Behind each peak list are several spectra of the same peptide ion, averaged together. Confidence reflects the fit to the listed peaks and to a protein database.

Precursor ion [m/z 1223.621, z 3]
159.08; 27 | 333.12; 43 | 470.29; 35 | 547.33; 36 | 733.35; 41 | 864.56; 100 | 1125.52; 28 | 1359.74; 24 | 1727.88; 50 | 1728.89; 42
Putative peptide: KDILFAQQTAENIAALLTPQSGAYYDLWVDGEK - 0.60
Peak annotations:
159.08; 27 [W immonium] | 333.12; 43 [y3] | 470.29; 35 [b4] | 547.33; 36 [y5] | 733.35; 41 [y6] | 864.56; 100 [b16 2+] | 1125.52; 28 [?] | 1359.74; 24 [b12] | 1727.88; 50 [y15 or b16] | 1728.89; 42 [?]

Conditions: The origin of the sample is Zea mays. Fragmentation method: HCD. Fragments were measured at unit resolution, so match them within 0.5 m/z.